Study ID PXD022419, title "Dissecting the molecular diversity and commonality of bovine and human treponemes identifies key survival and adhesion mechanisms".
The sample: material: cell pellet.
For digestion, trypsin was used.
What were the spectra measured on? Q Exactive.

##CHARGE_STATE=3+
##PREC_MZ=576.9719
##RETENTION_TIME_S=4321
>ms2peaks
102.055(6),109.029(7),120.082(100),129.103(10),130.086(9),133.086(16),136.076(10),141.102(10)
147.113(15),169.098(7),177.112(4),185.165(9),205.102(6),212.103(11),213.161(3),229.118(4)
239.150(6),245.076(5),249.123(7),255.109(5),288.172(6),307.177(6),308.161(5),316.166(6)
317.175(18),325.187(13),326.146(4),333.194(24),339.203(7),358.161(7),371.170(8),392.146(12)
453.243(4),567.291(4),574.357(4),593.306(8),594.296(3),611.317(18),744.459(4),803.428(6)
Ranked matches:
1) NPLQGTPAFEDLLWK - 0.99
Mods: none; Chemical formula: C81H121N19O23; Monoisotopic mass: 1727.8883 Da; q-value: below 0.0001; Stretches of unproven order: N1-P2, G5-T6, P7-F9, E10-L13
Fragment assignments: 102.055: imm(E), 120.082: imm(F), 129.103: y1-18, 130.086: y1-17, 141.102: int PA-28, 147.113: y1, 169.098: int PA, 212.103: b2, 229.118: int DL, 245.076: int ED, 307.177: b3-18, 308.161: b3-17, 316.166: y2-17, 325.187: b3, 333.194: y2, 339.203: int PLQ, 358.161: int EDL, 392.146: int FED, 453.243: b4, 593.306: b6-18, 594.296: b6-17, 611.317: b6, 803.428: y6